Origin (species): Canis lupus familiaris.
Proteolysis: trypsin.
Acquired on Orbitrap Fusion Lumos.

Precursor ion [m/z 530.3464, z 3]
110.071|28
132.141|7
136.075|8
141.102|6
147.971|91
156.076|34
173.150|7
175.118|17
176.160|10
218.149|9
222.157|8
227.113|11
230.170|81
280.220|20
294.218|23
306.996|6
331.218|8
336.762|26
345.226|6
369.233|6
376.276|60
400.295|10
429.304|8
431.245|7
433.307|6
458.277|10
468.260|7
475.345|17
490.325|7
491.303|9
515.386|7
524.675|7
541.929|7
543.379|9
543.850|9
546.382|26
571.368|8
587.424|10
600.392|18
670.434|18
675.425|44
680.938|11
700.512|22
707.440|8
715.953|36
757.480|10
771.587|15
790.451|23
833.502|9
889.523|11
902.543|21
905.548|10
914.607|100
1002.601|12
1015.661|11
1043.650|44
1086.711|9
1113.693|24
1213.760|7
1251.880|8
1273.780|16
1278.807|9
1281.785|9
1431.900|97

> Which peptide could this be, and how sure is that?
[TMT6plex]-K[TMT6plex]IVDEAVK[TMT6plex]
Confidence: 0.99

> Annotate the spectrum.
230.17 -> whole tag; 294.22 -> b1++; 376.28 -> y1; 400.30 -> b3++; 475.35 -> y2; 524.68 -> p-NH3+++; 546.38 -> y3; 587.42 -> b1; 675.43 -> y4; 700.51 -> b2; 771.59 -> a3; 790.45 -> y5; 889.52 -> y6; 914.61 -> b4; 1002.60 -> y7; 1015.66 -> a5; 1043.65 -> b5; 1213.76 -> b7